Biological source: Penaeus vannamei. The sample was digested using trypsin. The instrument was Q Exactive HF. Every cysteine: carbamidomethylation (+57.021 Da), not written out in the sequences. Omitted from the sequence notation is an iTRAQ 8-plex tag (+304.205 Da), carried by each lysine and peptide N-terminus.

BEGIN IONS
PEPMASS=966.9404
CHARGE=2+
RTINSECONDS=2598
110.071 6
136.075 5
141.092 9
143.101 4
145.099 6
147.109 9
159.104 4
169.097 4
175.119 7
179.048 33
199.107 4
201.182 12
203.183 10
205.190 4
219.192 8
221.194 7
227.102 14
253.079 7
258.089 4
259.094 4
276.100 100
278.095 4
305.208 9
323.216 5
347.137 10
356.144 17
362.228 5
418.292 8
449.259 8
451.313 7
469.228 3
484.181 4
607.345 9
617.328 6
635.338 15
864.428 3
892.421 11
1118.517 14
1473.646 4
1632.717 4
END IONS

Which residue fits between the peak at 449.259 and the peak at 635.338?
The distance between the peaks is 186.079, which fits the residue mass of tryptophan (W), 186.079.

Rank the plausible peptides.
GSWPCPEPEEIAPC (confidence 99%)

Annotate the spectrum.
mz,ion
169.10,AP internal
179.05,y1
199.11,PE-CO internal
227.10,PE internal
258.09,y2-H2O
276.10,y2
305.21,tag ion
347.14,y3
356.14,EPE internal
362.23,b1
449.26,b2
469.23,PEEI internal
484.18,PCPE internal
607.35,a3
617.33,b3-H2O
635.34,b3
864.43,a5
892.42,b5
1118.52,b7
1473.65,b10

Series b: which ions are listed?
b1, b2, b3, b5, b7 and b10.

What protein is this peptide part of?
Leucine rich repeat only protein 3 (A0A2R3SJZ5), residues 22 to 35; number of other genes with the same peptide: 1.

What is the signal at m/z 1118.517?
It is b7 at m/z 1118.517: the first 7 residues (GSWPCPE), charge 1+.